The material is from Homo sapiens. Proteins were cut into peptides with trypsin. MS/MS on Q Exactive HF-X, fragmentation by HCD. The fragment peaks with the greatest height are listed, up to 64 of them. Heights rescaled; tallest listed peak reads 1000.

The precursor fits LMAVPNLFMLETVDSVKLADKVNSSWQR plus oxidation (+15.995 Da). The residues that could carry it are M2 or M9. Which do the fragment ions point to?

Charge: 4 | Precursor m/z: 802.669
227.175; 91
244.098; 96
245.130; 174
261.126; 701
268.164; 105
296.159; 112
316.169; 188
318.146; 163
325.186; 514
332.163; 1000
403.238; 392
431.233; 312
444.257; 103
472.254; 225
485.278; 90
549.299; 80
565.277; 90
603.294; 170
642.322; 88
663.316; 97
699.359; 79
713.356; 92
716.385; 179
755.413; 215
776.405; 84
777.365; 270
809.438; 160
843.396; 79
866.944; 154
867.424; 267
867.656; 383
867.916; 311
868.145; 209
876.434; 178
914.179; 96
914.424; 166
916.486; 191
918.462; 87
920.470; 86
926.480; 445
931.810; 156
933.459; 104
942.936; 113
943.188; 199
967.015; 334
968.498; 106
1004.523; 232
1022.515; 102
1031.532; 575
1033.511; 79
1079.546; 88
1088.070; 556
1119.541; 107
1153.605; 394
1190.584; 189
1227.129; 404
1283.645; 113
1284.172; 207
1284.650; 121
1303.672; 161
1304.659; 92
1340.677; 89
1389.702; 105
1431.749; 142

M2 is the site: LM[+15.9949]AVPNLFMLETVDSVKLADKVNSSWQR. Looking at b2 at 261.126, y24+++ at 926.480 and y21++ at 1227.129, the match is with M2, not with M9.

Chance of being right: 0.99
Assignments:
332.163 → b3
261.126 → b2
1031.532 → y18++
1088.070 → y19++
325.186 → int PNL
926.480 → y24+++
1227.129 → y21++
1153.605 → y20++
403.238 → a4
967.015 → y17++
431.233 → b4
777.365 → y6
1004.523 → y8
472.254 → int PNLF
755.413 → b7
916.486 → y16++
1190.584 → y10
716.385 → y12++
876.434 → y7
245.130 → y3++
603.294 → int PNLFM
318.146 → int M[+15.9949]AV
1303.672 → y11
809.438 → y14++
866.944 → y15++
1431.749 → y12
1283.645 → y22++
1119.541 → y9
268.164 → b3-CH4SO
1022.515 → y18-H2O++
663.316 → y5
1340.677 → y23++
1079.546 → y19-NH3++
642.322 → b6
1033.511 → b9